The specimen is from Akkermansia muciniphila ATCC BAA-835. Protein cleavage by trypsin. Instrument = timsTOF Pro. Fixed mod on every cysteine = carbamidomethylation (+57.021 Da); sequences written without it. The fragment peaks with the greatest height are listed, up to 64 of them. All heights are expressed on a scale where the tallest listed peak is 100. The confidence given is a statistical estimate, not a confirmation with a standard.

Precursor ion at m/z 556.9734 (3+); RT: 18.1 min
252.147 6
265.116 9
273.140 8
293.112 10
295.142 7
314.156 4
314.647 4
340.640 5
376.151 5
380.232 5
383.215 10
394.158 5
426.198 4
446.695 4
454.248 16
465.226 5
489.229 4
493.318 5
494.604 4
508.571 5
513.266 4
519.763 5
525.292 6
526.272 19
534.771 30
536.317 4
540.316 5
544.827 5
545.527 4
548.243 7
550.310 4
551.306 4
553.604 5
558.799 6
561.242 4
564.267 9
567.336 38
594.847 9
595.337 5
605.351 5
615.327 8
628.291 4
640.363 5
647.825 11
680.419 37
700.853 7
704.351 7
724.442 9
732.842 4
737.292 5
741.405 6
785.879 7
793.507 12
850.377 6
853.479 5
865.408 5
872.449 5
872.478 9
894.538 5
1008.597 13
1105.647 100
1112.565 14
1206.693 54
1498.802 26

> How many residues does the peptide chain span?
Its length is 16 residues.

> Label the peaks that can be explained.
383.22 y3, 454.25 y4, 567.34 y5, 680.42 y6, 793.51 y7, 1008.60 y10, 1105.65 y11, 1206.69 y12, 1498.80 y14, 564.27 b5, 550.31 y5-NH3, 594.85 y12-H2O(2+), 595.34 y12-NH3(2+), 265.12 internal YE-CO, 293.11 internal YE, 376.15 internal YET-H2O, 394.16 internal YET

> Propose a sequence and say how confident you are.
GIYETPGGTILLAAHR
Estimated probability: 0.99
Alternatives: none in contention

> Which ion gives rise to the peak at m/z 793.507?
m/z 793.507 corresponds to y7, i.e. the last 7 residues (ILLAAHR), charge 1+.